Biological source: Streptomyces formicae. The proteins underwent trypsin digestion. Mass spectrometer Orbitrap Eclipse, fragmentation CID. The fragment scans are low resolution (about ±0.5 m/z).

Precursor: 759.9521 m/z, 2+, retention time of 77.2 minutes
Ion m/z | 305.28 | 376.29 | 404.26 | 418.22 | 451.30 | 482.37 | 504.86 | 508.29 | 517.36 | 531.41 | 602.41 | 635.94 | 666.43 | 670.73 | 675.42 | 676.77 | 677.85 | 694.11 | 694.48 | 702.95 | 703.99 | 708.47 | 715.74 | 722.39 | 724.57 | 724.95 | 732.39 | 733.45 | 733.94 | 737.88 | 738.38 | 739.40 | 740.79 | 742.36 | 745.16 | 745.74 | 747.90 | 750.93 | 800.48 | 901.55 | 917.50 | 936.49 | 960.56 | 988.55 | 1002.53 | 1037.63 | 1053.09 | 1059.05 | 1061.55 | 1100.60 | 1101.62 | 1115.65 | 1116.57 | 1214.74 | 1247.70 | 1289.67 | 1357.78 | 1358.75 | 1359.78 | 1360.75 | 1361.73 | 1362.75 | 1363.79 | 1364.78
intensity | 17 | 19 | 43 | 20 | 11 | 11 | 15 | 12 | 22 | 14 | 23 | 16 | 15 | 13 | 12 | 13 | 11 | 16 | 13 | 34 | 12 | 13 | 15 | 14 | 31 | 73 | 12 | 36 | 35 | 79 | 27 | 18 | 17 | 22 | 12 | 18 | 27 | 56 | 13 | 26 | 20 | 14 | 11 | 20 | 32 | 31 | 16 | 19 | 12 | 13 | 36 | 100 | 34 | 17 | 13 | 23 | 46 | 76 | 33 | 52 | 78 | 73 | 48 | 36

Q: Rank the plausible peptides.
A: [TMTpro]-VLTGGGFTPLPR
Confidence in the match: confident, 99%

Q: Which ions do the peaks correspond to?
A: 482.37 y4+, 901.55 y9+, 451.30 y9++, 1002.53 y10+ +T, 1115.65 y11+ +L, 404.26 b1+ +[TMTpro]-V, 517.36 b2+ +L, 675.42 b4+ +TG, 732.39 b5+ +G, 936.49 b7+ +GF, 1037.63 b8+ +T, 1247.70 b10+ +PL, 376.29 a1+, 750.93 precursor-H2O++, 1116.57 y11+ iso1

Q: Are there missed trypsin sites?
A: The peptide contains none.

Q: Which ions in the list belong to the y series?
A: y4, y9, y10 and y11.